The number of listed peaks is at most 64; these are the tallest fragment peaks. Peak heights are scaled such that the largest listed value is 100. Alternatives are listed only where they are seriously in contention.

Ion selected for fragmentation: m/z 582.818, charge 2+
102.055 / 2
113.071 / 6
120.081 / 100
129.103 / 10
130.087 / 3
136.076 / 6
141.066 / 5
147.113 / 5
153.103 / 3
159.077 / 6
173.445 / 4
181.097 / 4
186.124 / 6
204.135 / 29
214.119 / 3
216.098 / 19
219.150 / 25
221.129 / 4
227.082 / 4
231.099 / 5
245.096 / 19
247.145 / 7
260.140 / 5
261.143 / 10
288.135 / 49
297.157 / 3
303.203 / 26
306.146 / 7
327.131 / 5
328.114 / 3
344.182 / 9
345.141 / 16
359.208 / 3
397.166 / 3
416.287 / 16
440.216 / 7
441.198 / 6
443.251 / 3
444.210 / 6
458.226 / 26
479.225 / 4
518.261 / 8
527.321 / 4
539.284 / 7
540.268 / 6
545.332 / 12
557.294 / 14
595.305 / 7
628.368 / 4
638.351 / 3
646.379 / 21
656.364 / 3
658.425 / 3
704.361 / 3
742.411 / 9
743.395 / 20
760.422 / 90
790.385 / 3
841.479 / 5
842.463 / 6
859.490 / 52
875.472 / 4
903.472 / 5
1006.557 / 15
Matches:
- GTFVNTELVGK (99%)
Modifications: none
Chemical formula: C52H85N13O17
Explained intensity: 80%
Bond coverage: 9 of 10
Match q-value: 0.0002
Protein: Serine/threonine-protein kinase Chk2 (CHEK2, O96017)
Order taken from the database: G1-T2
Interpreted peaks: 120.08 immonium F; 760.42 y7; 859.49 y8; 288.14 b3-H2O; 204.14 y2; 458.23 int(NTEL); 303.20 y3; 219.15 int(FV-CO); 646.38 y6; 743.40 y7-NH3; 216.10 int(NT); 416.29 y4; 345.14 int(NTE); 1006.56 y9; 545.33 y5; 129.10 y1-H2O; 742.41 y7-H2O; 344.18 int(TEL); 247.15 int(FV); 306.15 b3; 159.08 b2; 842.46 y8-NH3; 444.21 int(VNTE); 186.12 y2-H2O; 231.10 int(TE); 147.11 y1; 327.13 int(NTE-H2O); 141.07 b2-H2O; 841.48 y8-H2O; 628.37 y6-H2O; 527.32 y5-H2O; 130.09 y1-NH3; 214.12 int(VN); 443.25 int(TELV); 102.06 immonium E

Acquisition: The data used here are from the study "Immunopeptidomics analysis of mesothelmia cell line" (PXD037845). Organism: Homo sapiens. These peptides were analyzed without prior protease digestion. Note that the instrument was Orbitrap Fusion.